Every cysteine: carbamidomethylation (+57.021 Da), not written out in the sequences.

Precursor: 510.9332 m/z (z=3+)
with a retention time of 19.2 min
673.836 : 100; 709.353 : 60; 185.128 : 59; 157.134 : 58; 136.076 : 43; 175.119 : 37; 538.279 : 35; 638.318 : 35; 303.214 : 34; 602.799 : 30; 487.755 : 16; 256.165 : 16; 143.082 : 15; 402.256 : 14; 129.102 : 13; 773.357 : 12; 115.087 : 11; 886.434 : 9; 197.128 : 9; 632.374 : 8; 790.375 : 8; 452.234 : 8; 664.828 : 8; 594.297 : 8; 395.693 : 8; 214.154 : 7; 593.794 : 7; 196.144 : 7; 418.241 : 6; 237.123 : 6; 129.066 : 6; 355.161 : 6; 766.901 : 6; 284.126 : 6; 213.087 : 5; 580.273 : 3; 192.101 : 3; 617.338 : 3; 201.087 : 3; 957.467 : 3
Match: LAAAETALGESDARR (99%)
Elemental formula: C62H107N21O24
Mass error: -1.3 ppm
Backbone bonds with an ion: 10 of 14
Protein match: Intermediate filament-like cell shape determinant creS (creS, A0A0H3CD98)
Position in protein: 115-129
Measured neutral mass: 1529.778 Da
Order not shown by the fragments: G9-D12, A13-R14
Assignments: 673.836 (y13++), 709.353 (y14++), 185.128 (b2), 157.134 (a2), 175.119 (y1), 538.279 (y10++), 638.318 (y12++), 602.799 (y11++), 487.755 (y9++), 256.165 (b3), 143.082 (internal AA), 402.256 (y3), 773.357 (y7-NH3), 115.087 (internal AA-CO), 886.434 (y8-NH3), 790.375 (y7), 452.234 (y8++), 664.828 (y13-H2O++), 594.297 (y11-H2O++ isotope), 395.693 (y7++), 593.794 (y11-H2O++), 201.087 (internal AE), 957.467 (y9-NH3)

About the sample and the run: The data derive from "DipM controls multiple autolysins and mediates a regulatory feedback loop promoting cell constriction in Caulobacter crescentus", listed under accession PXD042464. The sample material stems from Caulobacter vibrioides. Sample conditions: strain: NA1000 derivative; material: cells; extract: anti-FLAG co-immunoprecipitation after formaldehyde crosslinking. Digestion protease: trypsin. Run on Q Exactive Plus, fragmented with HCD.